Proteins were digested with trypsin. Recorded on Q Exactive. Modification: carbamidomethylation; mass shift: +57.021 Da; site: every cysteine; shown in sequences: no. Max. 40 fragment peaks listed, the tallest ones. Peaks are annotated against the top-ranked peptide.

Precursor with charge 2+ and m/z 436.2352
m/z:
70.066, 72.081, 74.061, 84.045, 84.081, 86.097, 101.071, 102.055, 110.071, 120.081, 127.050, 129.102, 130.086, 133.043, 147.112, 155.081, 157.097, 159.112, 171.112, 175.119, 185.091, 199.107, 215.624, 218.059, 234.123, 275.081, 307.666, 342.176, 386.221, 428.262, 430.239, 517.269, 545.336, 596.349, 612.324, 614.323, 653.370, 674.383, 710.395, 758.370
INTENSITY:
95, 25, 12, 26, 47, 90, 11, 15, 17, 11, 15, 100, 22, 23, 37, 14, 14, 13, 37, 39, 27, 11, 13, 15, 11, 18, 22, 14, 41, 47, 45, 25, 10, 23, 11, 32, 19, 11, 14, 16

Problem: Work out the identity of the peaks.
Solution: 175.119 y1 +R; 430.239 y4 +PAS; 215.624 y4^2+; 517.269 y5 +S; 614.323 y6 +P; 307.666 y6^2+; 758.370 y8 +GS; 171.112 b2 +LG; 342.176 y7-18^2+; 70.066 P immonium; 86.097 L/I immonium

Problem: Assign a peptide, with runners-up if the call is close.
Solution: {"LGSPSPASR": "almost certain, 99%"}
Probable co-eluting peptide: CGGPAPGVR, charge 2, m/z 435.72; its peaks: 218.059 b2; 275.081 b3; 428.262 y4; 596.349 y6; 653.370 y7; 710.395 y8